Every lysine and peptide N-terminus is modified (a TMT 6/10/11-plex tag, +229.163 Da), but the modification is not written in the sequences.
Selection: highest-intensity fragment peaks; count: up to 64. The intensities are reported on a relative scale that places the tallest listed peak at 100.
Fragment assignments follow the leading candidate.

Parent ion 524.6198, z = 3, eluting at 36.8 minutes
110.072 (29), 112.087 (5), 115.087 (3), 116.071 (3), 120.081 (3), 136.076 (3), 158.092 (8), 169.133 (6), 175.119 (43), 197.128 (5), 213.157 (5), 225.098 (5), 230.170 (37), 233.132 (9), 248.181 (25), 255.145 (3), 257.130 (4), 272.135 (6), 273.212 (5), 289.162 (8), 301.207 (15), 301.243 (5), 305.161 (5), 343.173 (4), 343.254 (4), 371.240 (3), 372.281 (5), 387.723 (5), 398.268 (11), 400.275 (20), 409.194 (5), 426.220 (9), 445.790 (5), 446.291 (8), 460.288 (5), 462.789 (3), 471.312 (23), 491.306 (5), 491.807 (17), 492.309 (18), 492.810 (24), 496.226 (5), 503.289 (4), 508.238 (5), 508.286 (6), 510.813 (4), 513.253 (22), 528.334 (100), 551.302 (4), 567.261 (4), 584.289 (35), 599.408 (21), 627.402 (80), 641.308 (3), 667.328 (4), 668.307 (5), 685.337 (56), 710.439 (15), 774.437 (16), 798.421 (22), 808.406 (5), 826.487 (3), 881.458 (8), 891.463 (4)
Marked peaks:
  528.334 b4
  627.402 b5
  685.337 y6
  175.119 y1
  230.170 whole tag
  584.289 y5
  110.072 immonium H
  471.312 b3
  513.253 y4
  798.421 y7
  599.408 a5
  400.275 b2
  774.437 b6
  301.207 b1
  710.439 b6-CH4SO
  426.220 y3
  158.092 y1-NH3
  289.162 y2
  881.458 y8-CH4SO
  272.135 y2-NH3
  225.098 SH internal
  409.194 y3-NH3
  112.087 immonium R-NH3
  273.212 a1
  496.226 y4-NH3
  372.281 a2
  668.307 y6-NH3
  257.130 y4^2+
  567.261 y5-NH3
  667.328 y6-H2O
  343.173 y6^2+
  503.289 parent-CH4SO^3+
Top hit: AVAGVM(ox)ITASHNR 0.99
Modifications: oxidation on M6
Elemental formula: C63[13C]4H115N20[15N]O20S
Bond coverage: 12 of 12
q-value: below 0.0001
From protein: Phosphoglucomutase 2 like 1 (PGM2L1, A0A9L0RZS5)
Protein's organism: Equus caballus
Residues the ladder does not order: none

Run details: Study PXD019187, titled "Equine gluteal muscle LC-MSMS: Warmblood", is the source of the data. The biological material was derived from Equus caballus. Sample details: strain: Warmblood; material: gluteus medius muscle; mixed groups: myofibrillar myopathy and control horses in one TMT10 set; extract: RIPA buffer protein extract, tryptic peptides. The peptides result from digestion with trypsin. Spectra were acquired on Q Exactive HF.